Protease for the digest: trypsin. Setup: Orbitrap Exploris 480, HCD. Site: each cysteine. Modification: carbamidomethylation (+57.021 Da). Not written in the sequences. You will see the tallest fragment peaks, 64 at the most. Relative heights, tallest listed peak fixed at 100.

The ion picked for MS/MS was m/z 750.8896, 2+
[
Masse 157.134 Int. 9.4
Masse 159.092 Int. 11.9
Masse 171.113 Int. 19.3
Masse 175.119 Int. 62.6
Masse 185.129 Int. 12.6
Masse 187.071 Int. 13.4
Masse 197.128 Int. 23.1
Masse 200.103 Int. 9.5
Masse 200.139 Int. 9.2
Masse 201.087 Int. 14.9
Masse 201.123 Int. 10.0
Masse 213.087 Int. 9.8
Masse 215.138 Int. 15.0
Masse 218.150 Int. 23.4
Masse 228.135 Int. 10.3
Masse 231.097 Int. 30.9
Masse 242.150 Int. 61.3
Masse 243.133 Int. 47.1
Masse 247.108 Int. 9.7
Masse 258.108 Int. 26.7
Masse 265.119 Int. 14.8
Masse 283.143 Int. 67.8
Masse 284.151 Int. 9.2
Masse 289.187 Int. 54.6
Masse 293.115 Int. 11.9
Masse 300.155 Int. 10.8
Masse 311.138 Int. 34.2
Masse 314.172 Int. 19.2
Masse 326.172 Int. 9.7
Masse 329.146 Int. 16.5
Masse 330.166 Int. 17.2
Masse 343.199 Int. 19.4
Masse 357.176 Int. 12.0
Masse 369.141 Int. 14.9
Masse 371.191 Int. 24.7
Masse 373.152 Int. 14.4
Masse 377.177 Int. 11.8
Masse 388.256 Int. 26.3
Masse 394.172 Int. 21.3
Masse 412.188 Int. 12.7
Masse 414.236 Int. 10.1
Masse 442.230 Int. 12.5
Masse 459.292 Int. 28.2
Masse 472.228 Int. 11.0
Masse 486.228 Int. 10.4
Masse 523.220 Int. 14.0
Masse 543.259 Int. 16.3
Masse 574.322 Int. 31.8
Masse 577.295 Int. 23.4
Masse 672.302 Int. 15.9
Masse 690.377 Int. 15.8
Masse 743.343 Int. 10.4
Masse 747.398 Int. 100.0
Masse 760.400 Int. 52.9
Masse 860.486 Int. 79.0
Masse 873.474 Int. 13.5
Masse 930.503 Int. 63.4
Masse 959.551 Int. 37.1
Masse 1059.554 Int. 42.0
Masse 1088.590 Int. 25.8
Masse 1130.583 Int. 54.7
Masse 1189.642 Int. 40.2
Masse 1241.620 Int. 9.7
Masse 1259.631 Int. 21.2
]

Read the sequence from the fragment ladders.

Precursor: m/z 750.8896; charge: 2+; neutral mass: 1499.765 Da.

y series, read from the C-terminus, starting from water plus a proton (19.018):
y2 218.150: +199.132 = a gap that fits A + K (order open)
y3 289.187: +71.037 = A
y4 388.256: +99.069 = V
y5 459.292: +71.036 = A
y6 574.322: +115.030 = D
y7 760.400: +186.078 = W
y8 873.474: +113.074 = L/I
y9 930.503: +57.029 = G
y10 1059.554: +129.051 = E
y11 1130.583: +71.029 = A
y12 1259.631: +129.048 = E
From the last y ion to the whole peptide (MH+): 241.14 = a gap that fits L/I + Q (order open)

Reading from the N-terminal end, the b series starts at a proton (1.007):
b 242.150: +241.143 = a gap that fits L/I + Q (order open)
b 371.191: +129.041 = E
b 442.230: +71.039 = A

Combined: <gap 241.143>EAEGLWDAVA<gap 199.132>. These steps give only the mass of each gap. L is written for L/I.

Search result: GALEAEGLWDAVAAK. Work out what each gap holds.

GAL weighs 241.143, for the gap of 241.143.
AK weighs 199.132, for the gap of 199.132.
The whole peptide comes to 1499.762 Da, against 1499.765 measured.

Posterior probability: 99%
Annotation: 930.503 -> y9 | 242.150 -> b3 | 1130.583 -> y11 | 289.187 -> y3 | 760.400 -> y7 | 1059.554 -> y10 | 574.322 -> y6 | 459.292 -> y5 | 258.108 -> AEG internal | 388.256 -> y4 | 371.191 -> b4 | 218.150 -> y2 | 1259.631 -> y12 | 343.199 -> a4 | 314.172 -> ALE internal | 373.152 -> WDA internal | 873.474 -> y8 | 442.230 -> b5 | 357.176 -> DAVA internal | 159.092 -> imm(W) | 300.155 -> EGL internal | 414.236 -> a5 | 201.123 -> y2-NH3 | 1241.620 -> y12-H2O | 200.139 -> y2-H2O